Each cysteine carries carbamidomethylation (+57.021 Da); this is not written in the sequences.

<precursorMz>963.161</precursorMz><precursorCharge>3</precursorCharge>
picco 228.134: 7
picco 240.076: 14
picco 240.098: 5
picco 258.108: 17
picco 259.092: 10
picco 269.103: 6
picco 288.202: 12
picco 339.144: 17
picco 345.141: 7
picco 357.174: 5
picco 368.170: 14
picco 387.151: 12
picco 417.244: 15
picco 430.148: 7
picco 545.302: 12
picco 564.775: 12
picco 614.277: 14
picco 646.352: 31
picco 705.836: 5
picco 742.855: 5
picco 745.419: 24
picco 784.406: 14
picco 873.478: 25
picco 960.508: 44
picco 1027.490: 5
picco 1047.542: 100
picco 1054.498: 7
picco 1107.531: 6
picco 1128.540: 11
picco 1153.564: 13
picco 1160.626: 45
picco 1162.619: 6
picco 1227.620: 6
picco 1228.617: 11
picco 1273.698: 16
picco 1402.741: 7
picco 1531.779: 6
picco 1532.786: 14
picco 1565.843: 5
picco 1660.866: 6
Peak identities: 288.202 y2 +LR, 417.244 y3 +E, 545.302 y4 +Q, 646.352 y5 +T, 745.419 y6 +V, 873.478 y7 +Q, 960.508 y8 +S, 1047.542 y9 +S, 1160.626 y10 +L, 1273.698 y11 +L, 1402.741 y12 +E, 1531.779 y13 +E, 1228.617 b10, 1227.620 b21-NH3^2+, 228.134 QV internal, 240.098 EQ-H2O internal, 258.108 EQ internal, 259.092 EE internal, 345.141 SEQ internal, 357.174 EQV internal, 387.151 QEE internal
Rank 1: RWVQ(deam)TLSEQVQEELLSSQVTQELR 40%; alternatively RWVQTLSEQ(deam)VQEELLSSQVTQELR 40%
Neutral mass: 2886.461 Da

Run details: The sample was prepared from Homo sapiens. Recorded for this sample: material: extracellular vesicles from monocyte-derived macrophages. MS/MS fragmentation: HCD.